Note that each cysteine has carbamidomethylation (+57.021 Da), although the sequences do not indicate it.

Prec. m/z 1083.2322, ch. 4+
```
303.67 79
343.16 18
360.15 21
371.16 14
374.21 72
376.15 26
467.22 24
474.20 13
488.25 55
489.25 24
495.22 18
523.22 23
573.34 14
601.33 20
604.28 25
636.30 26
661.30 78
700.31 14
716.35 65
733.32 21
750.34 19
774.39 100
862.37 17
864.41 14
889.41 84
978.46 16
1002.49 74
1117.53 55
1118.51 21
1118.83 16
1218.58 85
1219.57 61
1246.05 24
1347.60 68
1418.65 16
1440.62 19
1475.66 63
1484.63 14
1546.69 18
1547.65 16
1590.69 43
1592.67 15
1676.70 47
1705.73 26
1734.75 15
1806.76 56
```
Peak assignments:
774.39: y6
1218.58: y10
889.41: y7
661.30: y5
1002.49: y8
374.21: internal PYI
1347.60: y11
716.35: internal PYINID
1475.66: y13
1806.76: y16
1117.53: y9
488.25: internal PYIN
1590.69: y14
1705.73: y15
636.30: b5
376.15: internal DPY
604.28: y4
1246.05: y22²⁺
467.22: y3
523.22: b4
360.15: b3
733.32: b6-NH3
601.33: internal PYINI
750.34: b6
343.16: internal NID
495.22: a4
1547.65: b28-H2O²⁺
978.46: b8
1418.65: y12
371.16: internal DPGT
Sequences that fit:
- FDPYINIDPGTMSPYQHGEVYVTDDGAETDLDLGHYER, near certain, 99%
PTMs: none; Chemical formula: C191H273N47O67S; Monoisotopic mass: 4328.9121 Da; Precursor mass error: -2.9 ppm; Backbone bonds with an ion: 20 of 37; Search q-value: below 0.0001; Protein match: CTP synthase (pyrG, Q8DWG1); Taxon: Streptococcus mutans; Measured neutral mass: 4328.900 Da; Order not fixed by the main ion series: F1-P3, I7-D8, P9-Q16, H17-V22, Y36-R38

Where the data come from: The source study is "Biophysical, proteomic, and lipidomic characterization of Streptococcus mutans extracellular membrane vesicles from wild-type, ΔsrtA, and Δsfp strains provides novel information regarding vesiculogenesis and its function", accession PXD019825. The sample was taken from Streptococcus mutans serotype C. Recorded for this sample: material: cytoplasmic membrane; medium: Terleckyj defined medium; genotype: wild type. Digestion enzyme: trypsin. Recorded on Q Exactive HF.